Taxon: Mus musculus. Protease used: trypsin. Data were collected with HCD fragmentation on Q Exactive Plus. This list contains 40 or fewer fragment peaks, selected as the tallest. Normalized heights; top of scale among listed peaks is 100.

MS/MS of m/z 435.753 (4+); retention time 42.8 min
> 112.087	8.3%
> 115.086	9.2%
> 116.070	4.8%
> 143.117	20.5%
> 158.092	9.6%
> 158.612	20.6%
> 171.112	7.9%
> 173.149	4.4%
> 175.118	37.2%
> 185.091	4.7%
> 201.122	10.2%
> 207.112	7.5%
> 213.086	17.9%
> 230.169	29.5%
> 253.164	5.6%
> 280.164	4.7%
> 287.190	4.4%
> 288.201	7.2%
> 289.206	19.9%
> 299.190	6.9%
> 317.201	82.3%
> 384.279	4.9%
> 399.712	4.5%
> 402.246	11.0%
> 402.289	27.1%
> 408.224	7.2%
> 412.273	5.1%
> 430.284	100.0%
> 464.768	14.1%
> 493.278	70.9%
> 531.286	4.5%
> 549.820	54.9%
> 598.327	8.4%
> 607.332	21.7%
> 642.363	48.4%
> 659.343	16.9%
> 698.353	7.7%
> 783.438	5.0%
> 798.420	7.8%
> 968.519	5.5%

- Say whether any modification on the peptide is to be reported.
  Yes. Present: a TMT 6/10/11-plex tag on the N-terminus.

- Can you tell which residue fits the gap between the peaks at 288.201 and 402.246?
  The peaks are 114.045 apart, matching asparagine (N) with residue mass 114.043.

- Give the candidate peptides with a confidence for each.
  (+229.16)-SLPDLGLRQENIR
Est. probability: 99%
Close rivals: none in contention

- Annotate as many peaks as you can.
  112.087 is imm R-17, 143.117 is int. LG-28, 158.092 is y1-17, 171.112 is int. LG, 175.118 is y1, 185.091 is int. PD-28, 213.086 is int. PD, 230.169 is intact tag, 288.201 is y2, 289.206 is a1, 317.201 is b1, 399.712 is y6-17^2, 402.246 is y3, 402.289 is a2, 408.224 is y6^2, 412.273 is b2-18, 430.284 is b2, 464.768 is y7^2, 493.278 is y8^2, 531.286 is y4, 549.820 is y9^2, 598.327 is y10-18^2, 607.332 is y10^2, 642.363 is b4, 659.343 is y5, 783.438 is b12^2, 798.420 is y6-17, 968.519 is y8-17